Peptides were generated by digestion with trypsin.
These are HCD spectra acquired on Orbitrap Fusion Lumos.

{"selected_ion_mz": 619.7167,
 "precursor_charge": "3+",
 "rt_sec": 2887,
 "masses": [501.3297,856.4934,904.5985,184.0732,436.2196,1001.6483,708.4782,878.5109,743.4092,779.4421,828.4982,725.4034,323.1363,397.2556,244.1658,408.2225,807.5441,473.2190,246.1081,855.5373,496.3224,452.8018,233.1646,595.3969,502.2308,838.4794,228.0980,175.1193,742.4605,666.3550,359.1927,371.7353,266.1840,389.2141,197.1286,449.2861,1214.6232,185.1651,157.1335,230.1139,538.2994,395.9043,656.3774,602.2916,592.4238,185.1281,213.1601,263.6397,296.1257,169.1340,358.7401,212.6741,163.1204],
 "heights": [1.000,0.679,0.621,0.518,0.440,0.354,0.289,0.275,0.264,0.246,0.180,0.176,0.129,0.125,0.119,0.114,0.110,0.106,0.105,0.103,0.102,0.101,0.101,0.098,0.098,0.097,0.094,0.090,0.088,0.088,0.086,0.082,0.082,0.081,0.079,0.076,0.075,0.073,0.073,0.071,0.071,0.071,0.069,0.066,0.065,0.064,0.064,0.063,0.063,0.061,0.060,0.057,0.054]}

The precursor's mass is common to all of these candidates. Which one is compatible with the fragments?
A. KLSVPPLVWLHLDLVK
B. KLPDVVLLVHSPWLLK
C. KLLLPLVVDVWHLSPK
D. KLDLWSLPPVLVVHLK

Which one? D, KLDLWSLPPVLVVHLK. The b and y ions that match come to 0 for A, 0 for B, 2 for C and 12 for D.

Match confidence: 99%
Peak labels: 169.1340 (PV-CO internal) | 185.1651 (VL-CO internal) | 197.1286 (PV internal) | 213.1601 (VL internal) | 397.2556 (y3) | 449.2861 (LVVH internal) | 452.8018 (y8++) | 496.3224 (y4) | 501.3297 (y9++) | 502.2308 (DLWS internal) | 595.3969 (y5) | 656.3774 (b5) | 708.4782 (y6) | 725.4034 (b6-H2O) | 742.4605 (y13-NH3++) | 743.4092 (b6) | 807.5441 (y7) | 828.4982 (a7) | 838.4794 (b7-H2O) | 856.4934 (b7) | 904.5985 (y8) | 1001.6483 (y9)